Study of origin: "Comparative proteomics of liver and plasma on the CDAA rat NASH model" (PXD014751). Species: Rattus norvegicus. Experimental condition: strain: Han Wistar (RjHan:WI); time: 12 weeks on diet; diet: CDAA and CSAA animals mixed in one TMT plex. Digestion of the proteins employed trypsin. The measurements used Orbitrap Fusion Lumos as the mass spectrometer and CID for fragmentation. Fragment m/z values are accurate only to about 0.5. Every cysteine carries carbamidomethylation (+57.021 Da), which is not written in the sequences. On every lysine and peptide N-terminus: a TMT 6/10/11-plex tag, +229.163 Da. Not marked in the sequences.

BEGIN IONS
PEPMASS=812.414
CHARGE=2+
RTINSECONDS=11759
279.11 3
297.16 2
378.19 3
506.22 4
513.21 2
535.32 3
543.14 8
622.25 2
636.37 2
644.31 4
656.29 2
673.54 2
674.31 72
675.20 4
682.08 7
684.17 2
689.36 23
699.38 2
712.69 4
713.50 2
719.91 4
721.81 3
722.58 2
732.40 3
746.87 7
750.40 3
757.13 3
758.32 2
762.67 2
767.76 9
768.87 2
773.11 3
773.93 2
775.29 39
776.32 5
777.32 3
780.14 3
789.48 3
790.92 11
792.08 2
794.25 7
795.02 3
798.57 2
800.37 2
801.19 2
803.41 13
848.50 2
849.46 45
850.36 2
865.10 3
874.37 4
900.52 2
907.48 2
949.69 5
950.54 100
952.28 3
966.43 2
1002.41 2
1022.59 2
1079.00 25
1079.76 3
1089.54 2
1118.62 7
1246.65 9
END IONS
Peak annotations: [(378.19, "y3"), (506.22, "y4"), (674.31, "y6"), (775.29, "y7"), (874.37, "y8"), (1002.41, "y9"), (1089.54, "y10"), (535.32, "b3"), (622.25, "b4"), (750.40, "b5"), (849.46, "b6"), (950.54, "b7"), (1118.62, "b9"), (1246.65, "b10"), (656.29, "y6-H2O"), (732.40, "b5-H2O"), (803.41, "parent-H2O++"), (675.20, "y6 isotope"), (776.32, "y7 isotope"), (850.36, "b6 isotope")]
Proposed sequence: ASFSQVTPAQMDL
Probability: 99%
Also possible: none found
PTMs: only the fixed ones
Matched intensity: 63%
Backbone bonds with an ion: 7 of 12
Source protein: Kynurenine/alpha-aminoadipate aminotransferase, mitochondrial (Aadat, Q64602)
Organism: Rattus norvegicus
Precursor neutral mass: 1622.813 Da
Peptide ends: one end was not made by the enzyme